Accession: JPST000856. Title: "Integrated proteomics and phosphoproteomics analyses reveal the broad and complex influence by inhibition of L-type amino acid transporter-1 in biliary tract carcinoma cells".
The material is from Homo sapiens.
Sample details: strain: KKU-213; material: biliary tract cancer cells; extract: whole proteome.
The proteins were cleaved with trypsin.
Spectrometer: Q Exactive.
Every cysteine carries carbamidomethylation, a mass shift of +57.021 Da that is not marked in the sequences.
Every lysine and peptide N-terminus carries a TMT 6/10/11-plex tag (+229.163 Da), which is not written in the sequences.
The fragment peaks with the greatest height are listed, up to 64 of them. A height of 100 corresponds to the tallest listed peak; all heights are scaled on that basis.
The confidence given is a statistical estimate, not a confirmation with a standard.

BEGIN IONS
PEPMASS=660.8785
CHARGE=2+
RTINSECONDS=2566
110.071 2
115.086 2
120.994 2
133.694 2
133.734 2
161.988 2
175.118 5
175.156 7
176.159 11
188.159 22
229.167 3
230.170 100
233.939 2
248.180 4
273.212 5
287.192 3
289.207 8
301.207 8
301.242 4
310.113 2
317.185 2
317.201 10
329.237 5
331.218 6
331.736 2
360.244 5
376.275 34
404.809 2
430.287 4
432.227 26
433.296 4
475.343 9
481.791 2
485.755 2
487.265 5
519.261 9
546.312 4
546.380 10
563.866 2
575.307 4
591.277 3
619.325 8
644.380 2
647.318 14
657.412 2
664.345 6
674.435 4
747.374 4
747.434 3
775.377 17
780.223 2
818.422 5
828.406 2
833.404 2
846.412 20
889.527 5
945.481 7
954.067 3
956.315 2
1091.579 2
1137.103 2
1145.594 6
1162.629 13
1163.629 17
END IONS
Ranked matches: {"SDSQQAVK": "99%"}
Chemical formula: C50[13C]8H99N13[15N]2O19; Explained intensity: 58%; Bond coverage: 7 of 7; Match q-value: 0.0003; Source protein: Sorting nexin-17 (SNX17, Q15036); Residues whose order the peaks leave open: none
Assignments: 376.275 y1; 475.343 y2; 546.380 y3; 674.435 y4; 889.527 y6; 317.201 b1; 432.227 b2; 519.261 b3; 647.318 b4; 775.377 b5; 846.412 b6; 945.481 b7; 657.412 y4-NH3; 828.406 b6-H2O; 289.207 a1; 619.325 a4; 818.422 a6; 230.170 intact tag